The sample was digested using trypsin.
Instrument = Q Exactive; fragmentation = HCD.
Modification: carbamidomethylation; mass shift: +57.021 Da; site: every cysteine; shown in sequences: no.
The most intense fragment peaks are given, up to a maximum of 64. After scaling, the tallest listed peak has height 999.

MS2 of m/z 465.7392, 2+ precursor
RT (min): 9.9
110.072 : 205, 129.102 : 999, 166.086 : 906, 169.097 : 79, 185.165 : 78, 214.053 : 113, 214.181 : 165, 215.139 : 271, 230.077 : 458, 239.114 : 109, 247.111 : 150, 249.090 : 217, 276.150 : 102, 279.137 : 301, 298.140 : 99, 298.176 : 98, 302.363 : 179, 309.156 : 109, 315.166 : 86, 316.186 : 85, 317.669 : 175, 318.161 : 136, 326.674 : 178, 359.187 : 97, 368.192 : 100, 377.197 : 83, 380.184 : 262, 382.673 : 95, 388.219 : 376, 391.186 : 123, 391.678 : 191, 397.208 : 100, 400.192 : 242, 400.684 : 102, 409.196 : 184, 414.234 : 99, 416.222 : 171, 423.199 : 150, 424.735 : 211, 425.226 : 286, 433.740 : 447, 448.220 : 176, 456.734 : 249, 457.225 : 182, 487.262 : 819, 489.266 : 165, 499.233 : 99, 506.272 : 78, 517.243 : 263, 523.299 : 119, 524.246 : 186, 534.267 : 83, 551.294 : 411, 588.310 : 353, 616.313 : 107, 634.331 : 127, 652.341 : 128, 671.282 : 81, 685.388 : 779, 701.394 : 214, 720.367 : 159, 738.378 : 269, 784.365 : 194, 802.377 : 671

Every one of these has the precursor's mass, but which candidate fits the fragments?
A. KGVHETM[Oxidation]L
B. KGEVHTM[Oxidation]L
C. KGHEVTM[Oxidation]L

Best fit: B
Matched b and y ions by option: 8 for A, 12 for B and 8 for C.

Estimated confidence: 99%
Fragment assignments:
m/z 110.072: imm. H
m/z 169.097: b2-NH3
m/z 215.139: y2-CH4SO
m/z 276.150: b5++
m/z 279.137: y2
m/z 298.140: b3-NH3
m/z 315.166: b3
m/z 316.186: y3-CH4SO
m/z 317.669: b6-H2O++
m/z 318.161: b6-NH3++
m/z 326.674: b6++
m/z 380.184: y3
m/z 391.186: b7-H2O++
m/z 391.678: b7-NH3++
m/z 397.208: b4-NH3
m/z 400.192: b7++
m/z 414.234: b4
m/z 423.199: int GEVH
m/z 433.740: precursor-CH4SO++
m/z 456.734: precursor-H2O++
m/z 457.225: precursor-NH3++
m/z 499.233: y4-H2O
m/z 517.243: y4
m/z 523.299: a5
m/z 534.267: b5-NH3
m/z 551.294: b5
m/z 616.313: y5
m/z 634.331: b6-H2O
m/z 652.341: b6
m/z 738.378: y7-CH4SO
m/z 784.365: y7-H2O
m/z 802.377: y7